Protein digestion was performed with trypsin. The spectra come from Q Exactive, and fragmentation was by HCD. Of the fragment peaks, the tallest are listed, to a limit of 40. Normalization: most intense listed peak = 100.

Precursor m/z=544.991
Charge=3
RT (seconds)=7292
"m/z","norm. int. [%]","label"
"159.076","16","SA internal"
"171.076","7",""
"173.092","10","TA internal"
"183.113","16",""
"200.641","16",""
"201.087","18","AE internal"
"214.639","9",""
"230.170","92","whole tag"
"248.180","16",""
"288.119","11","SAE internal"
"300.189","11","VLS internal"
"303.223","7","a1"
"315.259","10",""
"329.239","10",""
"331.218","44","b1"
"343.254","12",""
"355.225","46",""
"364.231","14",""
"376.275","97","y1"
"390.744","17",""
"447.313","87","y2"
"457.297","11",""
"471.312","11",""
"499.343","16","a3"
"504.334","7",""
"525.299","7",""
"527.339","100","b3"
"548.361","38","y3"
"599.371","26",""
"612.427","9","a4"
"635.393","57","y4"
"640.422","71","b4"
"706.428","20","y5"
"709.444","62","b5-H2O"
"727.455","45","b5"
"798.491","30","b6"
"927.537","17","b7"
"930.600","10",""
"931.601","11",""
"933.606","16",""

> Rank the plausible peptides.
1. [TMT6plex]-TPVLSAEASTAK[TMT6plex] (prob. 0.99)

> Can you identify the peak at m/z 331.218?
m/z 331.218: b1, the first residue (T), charge 1+.

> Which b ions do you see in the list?
b1, b3, b4, b5, b6 and b7.

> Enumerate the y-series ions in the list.
y1, y2, y3, y4 and y5.

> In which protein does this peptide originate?
Tenascin (TNC, P24821), residues 1426 to 1437.